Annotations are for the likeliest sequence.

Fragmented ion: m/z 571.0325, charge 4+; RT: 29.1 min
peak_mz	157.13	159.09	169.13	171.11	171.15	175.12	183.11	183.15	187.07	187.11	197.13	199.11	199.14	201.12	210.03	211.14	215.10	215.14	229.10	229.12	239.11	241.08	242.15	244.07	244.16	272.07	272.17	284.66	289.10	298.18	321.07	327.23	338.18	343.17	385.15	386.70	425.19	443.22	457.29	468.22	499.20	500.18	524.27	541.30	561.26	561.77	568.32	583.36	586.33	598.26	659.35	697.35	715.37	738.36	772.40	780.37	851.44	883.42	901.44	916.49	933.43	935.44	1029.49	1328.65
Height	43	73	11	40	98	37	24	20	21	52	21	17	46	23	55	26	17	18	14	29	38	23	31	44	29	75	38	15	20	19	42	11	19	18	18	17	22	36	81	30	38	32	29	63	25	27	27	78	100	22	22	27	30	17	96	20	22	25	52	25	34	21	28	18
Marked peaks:
- 159.09: imm W
- 171.15: internal VV-CO
- 183.11: internal VT-H2O
- 187.07: internal EG
- 187.11: internal DV-CO
- 199.14: internal VV
- 201.12: internal VT
- 215.10: internal DV
- 229.12: internal LD
- 239.11: internal TH
- 242.15: internal IQ
- 244.16: y(2)
- 272.07: b(2)-NH3
- 284.66: y(5)-H2O++
- 289.10: b(2)
- 338.18: internal VTH
- 343.17: internal EGR
- 385.15: b(3)-NH3
- 386.70: y(7)++
- 425.19: internal THW
- 457.29: y(4)
- 468.22: b(8)-H2O++
- 499.20: b(4)-H2O
- 500.18: b(4)-NH3
- 561.26: b(9)-H2O++
- 561.77: b(9)-H2O++ 13C
- 568.32: y(5)-H2O
- 586.33: y(5)
- 598.26: b(5)-H2O
- 697.35: y(6)-H2O
- 715.37: y(6)
- 772.40: y(7)
- 883.42: y(8)-H2O
- 901.44: y(8)
- 935.44: b(8)-H2O
- 1029.49: y(9)
- 1328.65: y(11)
Peptide: QC[Carbamidomethyl]LDVVTHWIQEGEEGRPK
Confidence in the match: confident
Calculated monoisotopic mass: 2280.0957 Da; Bond coverage: 9 of 18; Measured neutral mass: 2280.101 Da; Order taken from the database: Q1-C2, L3-H8, W9-I10, G16-R17, P18-K19

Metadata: The material is from Homo sapiens. The proteins underwent trypsin digestion. These are HCD spectra acquired on Q Exactive.